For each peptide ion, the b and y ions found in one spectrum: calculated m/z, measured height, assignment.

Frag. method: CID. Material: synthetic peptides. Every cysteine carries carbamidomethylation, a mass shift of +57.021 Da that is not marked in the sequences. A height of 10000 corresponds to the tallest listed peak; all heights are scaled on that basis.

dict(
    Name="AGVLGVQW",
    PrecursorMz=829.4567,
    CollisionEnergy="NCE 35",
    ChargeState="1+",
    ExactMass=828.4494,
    data=[(333.16, 2000, "y2"), (341.22, 600, "b4"), (398.24, 2300, "b5"), (432.22, 400, "y3"), (489.25, 1100, "y4"), (497.31, 8701, "b6"), (602.33, 3201, "y5"), (625.37, 10000, "b7"), (701.40, 700, "y6"), (758.42, 200, "y7")]
)

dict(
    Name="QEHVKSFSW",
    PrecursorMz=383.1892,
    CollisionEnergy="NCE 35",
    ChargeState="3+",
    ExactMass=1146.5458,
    data=[(205.10, 2600, "y1"), (292.13, 400, "y2"), (377.20, 10000, "y6++"), (395.17, 300, "b3"), (428.72, 300, "b7++"), (445.73, 700, "y7++"), (472.24, 2500, "b8++"), (494.24, 200, "b4"), (510.25, 400, "y8++"), (654.32, 200, "y5")]
)

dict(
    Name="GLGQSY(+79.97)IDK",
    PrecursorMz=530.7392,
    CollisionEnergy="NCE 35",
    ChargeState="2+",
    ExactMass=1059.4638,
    data=[(171.11, 1600, "b2"), (228.13, 600, "b3"), (262.14, 800, "y2"), (356.19, 1200, "b4"), (375.22, 1200, "y3"), (417.18, 800, "y6++"), (443.22, 500, "b5"), (445.69, 7300, "y7++"), (502.23, 1000, "y8++"), (618.25, 2000, "y4"), (686.25, 400, "b6"), (705.29, 8101, "y5"), (799.34, 800, "b7"), (833.34, 600, "y6"), (890.37, 10000, "y7"), (914.37, 1400, "b8")]
)